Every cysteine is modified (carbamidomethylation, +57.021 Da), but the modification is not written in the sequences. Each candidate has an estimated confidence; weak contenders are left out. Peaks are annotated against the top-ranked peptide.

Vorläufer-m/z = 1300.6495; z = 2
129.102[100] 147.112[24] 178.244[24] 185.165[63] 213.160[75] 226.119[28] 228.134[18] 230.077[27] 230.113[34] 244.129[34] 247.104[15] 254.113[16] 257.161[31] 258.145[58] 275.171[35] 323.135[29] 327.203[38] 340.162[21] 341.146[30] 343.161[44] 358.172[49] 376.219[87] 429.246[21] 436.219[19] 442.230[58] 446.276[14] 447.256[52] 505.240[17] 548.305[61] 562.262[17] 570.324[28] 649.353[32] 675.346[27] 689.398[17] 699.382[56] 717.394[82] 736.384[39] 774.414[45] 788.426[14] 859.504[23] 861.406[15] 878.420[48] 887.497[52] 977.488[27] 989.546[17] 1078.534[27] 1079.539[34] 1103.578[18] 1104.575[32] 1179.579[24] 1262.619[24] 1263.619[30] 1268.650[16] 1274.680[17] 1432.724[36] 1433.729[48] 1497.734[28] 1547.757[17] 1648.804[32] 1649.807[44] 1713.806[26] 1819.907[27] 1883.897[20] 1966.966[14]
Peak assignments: no ion series assigned
Potential peptides: unidentified
Neutral mass: 2599.284 Da

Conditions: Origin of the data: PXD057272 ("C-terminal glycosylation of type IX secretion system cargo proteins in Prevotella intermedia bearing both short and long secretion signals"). Taxon: Prevotella intermedia ATCC 25611 = DSM 20706. Sample details: strain: ATCC 25611; medium: brain-heart infusion and tryptic soy broth with hemin, vitamin K and cysteine; time: 24 h growth. Proteins were digested with trypsin. The instrument was Orbitrap Fusion Lumos.